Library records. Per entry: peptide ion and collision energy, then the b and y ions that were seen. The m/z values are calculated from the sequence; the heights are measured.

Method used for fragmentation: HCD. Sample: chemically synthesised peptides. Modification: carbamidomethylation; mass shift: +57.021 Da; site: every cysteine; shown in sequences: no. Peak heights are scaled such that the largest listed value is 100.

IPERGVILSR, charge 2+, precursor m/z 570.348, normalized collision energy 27
175.119	92	y1
211.144	8	b2
262.151	14	y2
340.187	7	b3
400.759	100	y7++
465.280	8	y8++
488.319	9	y4
496.288	41	b4
513.806	44	y9++
553.309	13	b5
644.409	39	y6
652.378	13	b6
765.462	22	b7
878.546	19	b8
965.578	43	b9

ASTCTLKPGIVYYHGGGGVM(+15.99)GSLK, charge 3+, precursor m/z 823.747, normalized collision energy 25
147.113	16	y1
159.076	7	b2
404.250	8	y4
508.253	47	y11++
521.202	10	b5
564.808	7	b11++
589.785	16	y12++
634.286	16	b6
671.316	21	y13++
762.381	13	b7
796.401	46	b14++
805.903	15	y16++
821.419	21	y9
824.911	99	b15++
854.430	100	y17++
878.440	68	y10
918.477	38	y18++
1015.499	31	y11
1025.543	15	y20++
1029.540	26	b10
1128.608	16	b11
1178.562	10	y12
1291.672	9	b12
1454.735	19	b13

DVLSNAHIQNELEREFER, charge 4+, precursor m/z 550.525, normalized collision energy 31
175.119	16	y1
215.103	29	b2
226.119	1	y3++
304.162	1	y2
328.187	2	b3
368.690	3	y5++
451.230	2	y3
489.754	5	y7++
533.934	18	y12+++
554.275	1	y8++
557.613	8	y13+++
580.273	1	y4
595.627	16	y14+++
611.297	7	y9++
624.638	64	y15+++
662.333	100	y16+++
675.326	25	y10++
695.355	1	y17+++
731.868	36	y11++
732.360	35	b13++
737.358	4	b7
800.397	31	y12++
835.916	13	y13++
892.937	7	y14++
936.453	5	y15++